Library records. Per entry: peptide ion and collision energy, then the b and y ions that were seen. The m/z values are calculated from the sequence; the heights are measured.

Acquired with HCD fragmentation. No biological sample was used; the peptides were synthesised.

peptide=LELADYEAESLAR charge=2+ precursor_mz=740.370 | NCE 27
175.119 5 y1
243.134 100 b2
246.156 6 y2
356.218 30 b3
359.240 3 y3
427.255 8 b4
446.272 13 y4
469.733 1 y8++
542.282 7 b5
575.315 13 y5
619.307 10 y11++
646.352 35 y6
705.345 3 b6
775.394 38 y7
834.388 2 b7
938.458 39 y8
1053.485 63 y9
1124.522 60 y10
1237.606 42 y11
1366.649 4 y12

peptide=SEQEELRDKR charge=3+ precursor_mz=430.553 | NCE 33
175.119 27 y1
217.082 15 b2
303.214 100 y2
344.217 13 y5++
408.738 12 y6++
418.241 4 y3
473.259 23 y7++
537.289 64 y8++
601.810 12 y9++

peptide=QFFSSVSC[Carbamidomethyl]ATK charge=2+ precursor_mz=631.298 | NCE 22
147.113 12 y1
276.134 50 b2
319.198 6 y3
423.203 19 b3
479.228 19 y4
493.734 31 y9++
566.260 94 y5
567.268 19 y10++
665.329 44 y6
752.361 69 y7
839.393 100 y8
986.461 100 y9
1133.530 12 y10

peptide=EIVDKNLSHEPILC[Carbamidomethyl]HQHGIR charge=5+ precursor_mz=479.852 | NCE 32
175.119 20 y1
241.645 5 y4++
243.134 6 b2
288.203 2 y2
305.675 2 y5++
340.843 2 y8+++
345.224 37 y3
374.204 41 y6++
389.200 2 b10+++
410.889 24 y10+++
454.219 72 y7++
482.283 55 y4
499.590 13 y12+++
510.761 80 y8++
528.600 11 y13+++
566.295 3 y14+++
567.303 29 y9++
604.309 15 y15+++
610.342 46 y5
615.830 100 y10++
647.008 3 y16+++
680.351 13 y11++
685.350 14 y17+++
747.401 28 y6
748.881 5 y12++
792.397 3 y13++
907.432 18 y7
1020.516 12 y8
1230.652 3 y10

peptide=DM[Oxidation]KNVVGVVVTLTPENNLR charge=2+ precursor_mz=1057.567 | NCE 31
175.119 7 y1
263.070 13 b2
288.203 2 y2
391.165 8 b3
402.246 2 y3
505.208 15 b4
516.289 8 y4
604.276 26 b5
645.331 1 y5
703.344 15 b6
742.384 36 y6
760.366 4 b7
843.432 25 y7
859.434 11 b8
926.536 5 y17++
956.516 14 y8
958.503 6 b9
1000.054 4 y18++
1057.571 100 b10
1156.632 41 y10
1158.619 2 b11
1255.700 50 y11
1271.703 2 b12
1354.769 12 y12
1372.750 1 b13
1411.790 78 y13
1510.859 48 y14
1609.927 13 y15
1723.970 9 y16

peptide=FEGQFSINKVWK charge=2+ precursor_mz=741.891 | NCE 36
147.113 30 y1
277.118 100 b2
333.192 62 y2
334.140 23 b3
432.261 19 y3
437.761 1 y7++
462.198 11 b4
511.295 7 y8++
560.355 18 y4
603.835 5 y10++
609.267 4 b5
668.356 1 y11++
674.398 29 y5
787.482 14 y6
874.515 55 y7
1021.583 33 y8
1149.641 3 y9
1150.589 7 b10
1206.663 15 y10

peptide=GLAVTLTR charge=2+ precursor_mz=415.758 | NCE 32
171.113 39 b2
175.119 100 y1
242.150 26 b3
276.167 17 y2
389.251 32 y3
490.298 64 y4
589.367 28 y5
660.404 58 y6

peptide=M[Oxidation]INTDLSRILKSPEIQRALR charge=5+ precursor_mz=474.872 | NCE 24
261.127 29 b2
328.198 57 y8+++
357.209 43 y9+++
491.793 100 y8++
535.309 43 y9++
556.341 14 y14+++
632.378 29 y16+++
666.060 14 y17+++

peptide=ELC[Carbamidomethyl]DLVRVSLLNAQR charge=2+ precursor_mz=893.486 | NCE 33
175.119 36 y1
243.134 4 b2
303.178 4 y2
374.215 6 y3
403.165 3 b3
488.258 8 y4
518.192 9 b4
528.817 4 y9++
578.352 4 y10++
601.342 7 y5
631.276 7 b5
634.893 100 y11++
692.407 10 y12++
714.426 6 y6
730.344 3 b6
772.422 4 y13++
801.458 24 y7
828.964 41 y14++
886.445 10 b7
900.526 25 y8
985.514 3 b8
1072.546 5 b9
1185.630 7 b10
1298.714 8 b11
1412.757 6 b12
1483.794 6 b13
1611.852 9 b14

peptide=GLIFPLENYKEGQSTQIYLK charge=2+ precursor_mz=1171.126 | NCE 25
147.113 4 y1
171.113 2 b2
260.197 6 y2
284.197 45 b3
423.260 26 y3
431.265 12 b4
528.318 3 b5
536.344 7 y4
641.402 4 b6
664.403 6 y5
745.388 2 b13++
765.451 3 y6
770.445 10 b7
850.928 2 y14++
852.483 6 y7
884.488 2 b8
903.457 5 b16++
955.997 100 y16++
959.999 11 b17++
980.541 2 y8
1029.531 60 y17++
1037.563 13 y9
1041.531 12 b18++
1047.551 9 b9
1086.073 12 y18++
1098.073 9 b19++
1166.605 15 y10
1175.646 5 b10
1294.700 11 y11
1304.688 11 b11
1361.710 2 b12
1457.763 8 y12
1489.769 6 b13
1571.806 14 y13
1677.848 2 b15
1700.849 7 y14
1805.907 3 b16
1813.933 5 y15
1910.986 23 y16
1918.991 8 b17

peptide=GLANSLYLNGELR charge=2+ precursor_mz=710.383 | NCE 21
171.113 18 b2
175.119 8 y1
242.150 14 b3
288.203 11 y2
356.193 13 b4
417.246 3 y3
443.225 14 b5
474.267 20 y4
532.790 2 y9++
556.309 20 b6
588.310 39 y5
589.812 14 y10++
625.330 26 y11++
681.872 2 y12++
701.394 100 y6
719.372 10 b7
832.456 6 b8
864.457 79 y7
946.499 3 b9
977.541 23 y8
1064.573 19 y9
1132.563 2 b11
1178.616 11 y10
1245.647 2 b12
1249.654 5 y11

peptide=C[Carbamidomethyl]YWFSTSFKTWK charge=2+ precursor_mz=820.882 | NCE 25
147.113 18 y1
324.101 94 b2
333.192 14 y2
434.240 18 y3
510.181 92 b3
562.335 8 y4
657.249 18 b4
659.335 55 y10++
709.403 8 y5
740.867 14 y11++
744.281 5 b5
796.435 22 y6
897.483 29 y7
984.515 95 y8
1079.429 5 b8
1131.583 100 y9
1308.572 11 b10
1317.663 100 y10
1494.651 8 b11

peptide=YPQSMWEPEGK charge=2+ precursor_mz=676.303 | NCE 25
147.113 1 y1
204.134 15 y2
261.123 13 b2
389.182 9 b3
430.230 41 y4
476.214 5 b4
546.245 10 y9++
559.272 7 y5
594.771 100 y10++
607.254 7 b5
745.352 17 y6
793.334 5 b6
876.392 14 y7
922.376 20 b7
963.424 34 y8
1091.483 23 y9
1148.472 9 b9
1188.535 3 y10